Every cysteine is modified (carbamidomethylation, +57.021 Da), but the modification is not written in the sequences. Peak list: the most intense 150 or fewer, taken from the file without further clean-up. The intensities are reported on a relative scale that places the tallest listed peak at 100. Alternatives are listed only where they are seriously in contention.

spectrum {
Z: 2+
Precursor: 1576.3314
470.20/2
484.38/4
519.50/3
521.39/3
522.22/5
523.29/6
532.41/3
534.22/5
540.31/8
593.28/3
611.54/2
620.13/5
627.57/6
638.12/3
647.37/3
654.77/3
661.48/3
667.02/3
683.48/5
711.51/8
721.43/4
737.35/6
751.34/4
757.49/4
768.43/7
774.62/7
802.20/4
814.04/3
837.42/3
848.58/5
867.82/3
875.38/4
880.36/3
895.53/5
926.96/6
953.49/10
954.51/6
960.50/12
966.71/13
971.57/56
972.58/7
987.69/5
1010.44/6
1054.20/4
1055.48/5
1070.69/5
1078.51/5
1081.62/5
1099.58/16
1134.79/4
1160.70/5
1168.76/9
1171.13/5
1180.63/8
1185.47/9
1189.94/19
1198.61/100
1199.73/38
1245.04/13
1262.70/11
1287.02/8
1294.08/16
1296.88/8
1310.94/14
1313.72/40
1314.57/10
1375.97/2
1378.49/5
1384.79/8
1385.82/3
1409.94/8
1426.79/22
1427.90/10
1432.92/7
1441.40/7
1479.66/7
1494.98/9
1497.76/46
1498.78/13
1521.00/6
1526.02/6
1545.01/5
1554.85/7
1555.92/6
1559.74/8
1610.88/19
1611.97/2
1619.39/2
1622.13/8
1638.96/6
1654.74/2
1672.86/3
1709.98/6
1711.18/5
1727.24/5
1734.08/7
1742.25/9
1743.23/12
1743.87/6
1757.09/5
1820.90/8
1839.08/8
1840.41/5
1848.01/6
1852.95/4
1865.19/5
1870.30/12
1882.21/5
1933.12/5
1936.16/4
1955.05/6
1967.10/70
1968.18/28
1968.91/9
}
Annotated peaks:
mz,ion
711.51,y5
971.57,y7
1099.58,y8
1198.61,y9
1313.72,y10
1426.79,y11
1497.76,y12
1610.88,y13
1967.10,y16
1189.94,y20²⁺
1310.94,y22²⁺
532.41,b5
774.62,b7
1839.08,b17
953.49,y7-H2O
1081.62,y8-H2O
1180.63,y9-H2O
1852.95,y15-NH3
627.57,b6-H2O
966.71,b9-H2O
1168.76,b11-NH3
1936.16,b18-H2O
972.58,y7 M+1
1199.73,y9 M+1
1314.57,y10 M+1
1427.90,y11 M+1
1498.78,y12 M+1
1611.97,y13 M+1
1968.18,y16 M+1
Best match: TVALFIEPISNPQMIAIDVKPYYQLCK
How sure: very high, 99%
Other contenders: n/a
Precursor mass error: -0.5 ppm
Observed mass: 3150.648 Da

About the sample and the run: Material from Staphylococcus aureus subsp. aureus str. Newman was analysed. Sample conditions: strain: Newman; material: cells; medium: chemically defined medium without methionine; treatment: methionine addition after methionine deprivation; dose: 10 mM methionine. Proteins were cut into peptides with trypsin. Fragments were measured at unit resolution, so match them within 0.5 m/z.